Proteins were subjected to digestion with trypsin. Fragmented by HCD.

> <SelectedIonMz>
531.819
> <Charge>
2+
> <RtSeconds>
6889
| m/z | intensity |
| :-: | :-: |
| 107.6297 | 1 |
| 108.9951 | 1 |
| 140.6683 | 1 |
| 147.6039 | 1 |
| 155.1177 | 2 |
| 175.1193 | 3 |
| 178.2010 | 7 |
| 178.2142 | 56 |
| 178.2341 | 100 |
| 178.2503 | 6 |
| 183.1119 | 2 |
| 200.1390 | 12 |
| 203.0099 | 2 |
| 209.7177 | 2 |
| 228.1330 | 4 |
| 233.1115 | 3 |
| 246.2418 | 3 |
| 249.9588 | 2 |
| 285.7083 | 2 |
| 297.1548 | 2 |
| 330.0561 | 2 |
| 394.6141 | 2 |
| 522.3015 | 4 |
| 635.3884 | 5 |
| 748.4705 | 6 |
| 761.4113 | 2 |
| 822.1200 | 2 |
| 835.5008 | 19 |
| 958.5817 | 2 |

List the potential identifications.
NLSLISFIR (confidence 99%)

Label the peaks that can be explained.
835.50 = y7; 200.14 = a2; 748.47 = y6; 635.39 = y5; 228.13 = b2; 522.30 = y4; 175.12 = y1; 297.15 = b3-18

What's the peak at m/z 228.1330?
m/z 228.1330 corresponds to b2, i.e. the first 2 residues (NL), charge 1+.

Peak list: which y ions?
y1, y4, y5, y6 and y7.